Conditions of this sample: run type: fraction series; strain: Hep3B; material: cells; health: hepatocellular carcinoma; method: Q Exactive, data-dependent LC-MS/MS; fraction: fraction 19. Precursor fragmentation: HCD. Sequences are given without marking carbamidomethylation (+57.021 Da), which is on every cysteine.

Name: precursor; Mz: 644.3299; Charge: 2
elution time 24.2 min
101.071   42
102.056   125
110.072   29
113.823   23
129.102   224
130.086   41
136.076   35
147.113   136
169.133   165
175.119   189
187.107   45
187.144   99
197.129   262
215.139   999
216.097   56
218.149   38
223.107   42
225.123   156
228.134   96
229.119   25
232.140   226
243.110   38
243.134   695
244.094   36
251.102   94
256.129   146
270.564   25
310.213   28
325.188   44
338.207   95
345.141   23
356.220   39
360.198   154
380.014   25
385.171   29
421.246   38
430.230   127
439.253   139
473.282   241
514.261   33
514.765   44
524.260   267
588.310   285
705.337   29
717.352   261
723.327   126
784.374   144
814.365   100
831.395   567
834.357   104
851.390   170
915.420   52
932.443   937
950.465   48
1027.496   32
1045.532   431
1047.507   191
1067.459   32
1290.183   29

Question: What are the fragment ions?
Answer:
  101.07 imm Q
  102.06 a1
  175.12 y1
  215.14 a2
  216.10 TN internal
  225.12 b2-H2O
  229.12 DL internal
  232.14 y2
  243.13 b2
  244.09 NE internal
  338.21 b3-H2O
  345.14 TNE internal
  356.22 b3
  360.20 y3
  439.25 b4-H2O
  473.28 y4
  514.26 y9-H2O²⁺
  588.31 y5
  717.35 y6
  814.37 y7-NH3
  831.40 y7
  915.42 y8-NH3
  932.44 y8
  1045.53 y9

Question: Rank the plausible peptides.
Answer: ELLTNEDLQGR - 0.99

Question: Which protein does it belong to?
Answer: Protein arginine N-methyltransferase 7 (PRMT7, Q9NVM4), residues 460 to 470.

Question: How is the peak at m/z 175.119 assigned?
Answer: The identity of the m/z 175.119 peak is y1: the last residue (R), charge 1+.

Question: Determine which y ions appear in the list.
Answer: y1, y2, y3, y4, y5, y6, y7, y8 and y9.

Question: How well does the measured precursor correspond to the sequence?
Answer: The m/z should be 644.3306 in theory, so the error is -1.1 ppm.